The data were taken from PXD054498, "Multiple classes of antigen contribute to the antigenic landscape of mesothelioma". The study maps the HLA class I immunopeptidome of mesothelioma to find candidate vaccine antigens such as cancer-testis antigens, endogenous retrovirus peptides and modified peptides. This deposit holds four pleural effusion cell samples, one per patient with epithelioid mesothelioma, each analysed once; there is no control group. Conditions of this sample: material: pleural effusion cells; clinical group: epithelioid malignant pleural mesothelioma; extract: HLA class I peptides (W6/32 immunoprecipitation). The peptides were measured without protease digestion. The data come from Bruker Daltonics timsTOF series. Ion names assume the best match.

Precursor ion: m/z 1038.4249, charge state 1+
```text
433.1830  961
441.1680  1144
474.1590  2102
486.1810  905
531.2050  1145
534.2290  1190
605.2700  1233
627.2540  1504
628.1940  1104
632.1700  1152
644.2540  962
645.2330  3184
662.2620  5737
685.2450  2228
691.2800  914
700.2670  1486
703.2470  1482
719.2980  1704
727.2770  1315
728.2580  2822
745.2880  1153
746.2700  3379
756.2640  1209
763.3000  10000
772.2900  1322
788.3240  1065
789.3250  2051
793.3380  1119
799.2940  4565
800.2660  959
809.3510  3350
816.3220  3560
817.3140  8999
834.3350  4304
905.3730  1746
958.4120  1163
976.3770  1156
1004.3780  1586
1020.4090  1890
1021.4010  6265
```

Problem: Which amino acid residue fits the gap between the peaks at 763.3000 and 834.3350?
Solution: The gap comes to 71.0350. The residue that fits is alanine (A), residue mass 71.0371.

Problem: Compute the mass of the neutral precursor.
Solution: Computed: 1037.418 Da. Method: (m/z − 1.00728) × 1.

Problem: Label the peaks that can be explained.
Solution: {"y6+": 605.2700, "y8+": 809.3510, "b7+": 662.2620, "b8+": 763.3000, "b9+": 834.3350, "y5-NH3+": 531.2050, "y9-H2O+": 905.3730, "b5-NH3+": 474.1590, "b7-H2O+": 644.2540, "b7-NH3+": 645.2330, "b8-H2O+": 745.2880, "b8-NH3+": 746.2700, "b9-H2O+": 816.3220, "b9-NH3+": 817.3140, "prec-H2O+": 1020.4090, "prec-NH3+": 1021.4010}

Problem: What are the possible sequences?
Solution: DNFGGGNTAW, 0.98

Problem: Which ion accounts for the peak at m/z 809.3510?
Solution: m/z 809.3510, ion y8+, the last 8 residues (FGGGNTAW), charge 1+.

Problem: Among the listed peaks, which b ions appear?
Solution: b7, b8 and b9.